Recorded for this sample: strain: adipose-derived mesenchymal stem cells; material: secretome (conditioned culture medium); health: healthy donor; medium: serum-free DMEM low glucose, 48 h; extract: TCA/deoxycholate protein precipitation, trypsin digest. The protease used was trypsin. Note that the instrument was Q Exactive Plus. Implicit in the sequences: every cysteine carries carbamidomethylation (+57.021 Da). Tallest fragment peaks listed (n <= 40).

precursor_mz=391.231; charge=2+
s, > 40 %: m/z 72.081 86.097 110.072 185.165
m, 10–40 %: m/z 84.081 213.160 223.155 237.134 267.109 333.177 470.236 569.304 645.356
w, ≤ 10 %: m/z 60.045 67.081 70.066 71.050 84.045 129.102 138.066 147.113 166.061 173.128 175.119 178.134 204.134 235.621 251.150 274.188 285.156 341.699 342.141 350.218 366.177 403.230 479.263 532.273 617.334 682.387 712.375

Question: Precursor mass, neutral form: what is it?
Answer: It is 780.447 Da, since (m/z − 1.00728) × 2 gives that value.

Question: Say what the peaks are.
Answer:
- 147.113: y(1)
- 204.134: y(2)
- 333.177: y(3)
- 470.236: y(4)
- 235.621: y(4) 2+
- 569.304: y(5)
- 285.156: y(5) 2+
- 682.387: y(6)
- 341.699: y(6) 2+
- 213.160: b(2)
- 129.102: y(1)-H2O
- 185.165: a(2)
- 237.134: internal-VH
- 267.109: internal-HE
- 350.218: internal-LVH
- 366.177: internal-VHE
- 479.263: internal-LVHE
- 72.081: V immonium
- 84.045: E-H2O immonium
- 84.081: K-NH3 immonium
- 86.097: L/I immonium
- 110.072: H immonium

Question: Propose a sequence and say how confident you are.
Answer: {"VLVHEGK": "99%"}

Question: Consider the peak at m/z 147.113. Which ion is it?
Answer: Peak m/z 147.113 -> y(1): the last residue (K), charge 1+.

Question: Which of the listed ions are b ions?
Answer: b2.